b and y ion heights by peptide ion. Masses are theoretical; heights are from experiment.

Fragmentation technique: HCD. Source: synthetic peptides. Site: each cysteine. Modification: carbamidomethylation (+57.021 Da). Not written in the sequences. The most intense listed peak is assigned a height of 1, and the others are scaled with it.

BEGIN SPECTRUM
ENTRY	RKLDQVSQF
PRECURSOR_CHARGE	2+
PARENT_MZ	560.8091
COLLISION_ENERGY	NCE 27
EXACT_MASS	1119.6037
[166.086, 0.979] y1
[294.145, 0.297] y2
[370.724, 0.170] b6^2
[381.177, 0.173] y3
[414.240, 0.166] b7^2
[478.270, 0.606] b8^2
[641.373, 0.218] b5
[740.441, 1.000] b6
[827.473, 0.709] b7
[955.532, 0.337] b8
END SPECTRUM

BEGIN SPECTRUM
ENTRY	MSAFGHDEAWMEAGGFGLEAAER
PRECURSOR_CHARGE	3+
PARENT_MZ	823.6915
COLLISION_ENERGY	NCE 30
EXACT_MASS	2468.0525
[175.119, 0.162] y1
[219.080, 0.034] b2
[304.162, 0.059] y2
[375.199, 0.101] y3
[446.236, 0.256] y4
[446.730, 0.024] y8^2
[566.729, 0.146] b10^2
[575.278, 0.367] y5
[631.266, 0.077] b6
[632.250, 0.088] b11^2
[688.362, 0.194] y6
[696.771, 0.062] b12^2
[745.384, 0.869] y7
[875.335, 0.093] b8
[892.452, 0.245] y8
[946.372, 0.433] b9
[949.474, 0.427] y9
[1006.495, 1.000] y10
[1077.532, 0.415] y11
[1132.452, 0.474] b10
[1206.575, 0.278] y12
[1263.492, 0.160] b11
[1337.615, 0.067] y13
[1392.535, 0.082] b12
END SPECTRUM

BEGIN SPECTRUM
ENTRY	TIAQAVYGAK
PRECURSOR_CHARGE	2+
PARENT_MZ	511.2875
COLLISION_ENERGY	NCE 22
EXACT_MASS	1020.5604
[147.113, 0.024] y1
[215.139, 0.674] b2
[218.150, 0.007] y2
[275.171, 0.035] y3
[286.176, 0.103] b3
[368.703, 0.015] y7^2
[404.222, 0.140] y8^2
[414.235, 0.031] b4
[438.235, 0.055] y4
[460.764, 0.035] y9^2
[485.272, 0.020] b5
[537.303, 0.055] y5
[584.340, 0.008] b6
[608.340, 0.147] y6
[736.399, 0.139] y7
[747.404, 0.005] b7
[804.425, 0.002] b8
[807.436, 1.000] y8
[875.462, 0.004] b9
[920.520, 0.009] y9
END SPECTRUM

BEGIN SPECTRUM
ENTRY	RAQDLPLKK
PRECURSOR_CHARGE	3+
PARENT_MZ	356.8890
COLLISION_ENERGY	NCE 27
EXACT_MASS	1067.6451
[147.113, 0.101] y1
[228.146, 0.078] b2
[236.119, 0.057] b4^2
[243.176, 0.175] y4^2
[275.208, 0.120] y2
[356.204, 0.119] b3
[388.292, 0.087] y3
[471.231, 1.000] b4
[485.345, 0.529] y4
[584.315, 0.092] b5
END SPECTRUM

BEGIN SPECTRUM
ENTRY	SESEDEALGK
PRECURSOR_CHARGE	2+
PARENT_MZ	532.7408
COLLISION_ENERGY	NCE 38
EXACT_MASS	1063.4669
[147.113, 0.419] y1
[204.134, 0.868] y2
[217.082, 1.000] b2
[304.114, 0.080] b3
[317.218, 0.534] y3
[388.255, 0.347] y4
[433.157, 0.054] b4
[517.298, 0.179] y5
[632.325, 0.393] y6
[761.368, 0.170] y7
[848.400, 0.796] y8
END SPECTRUM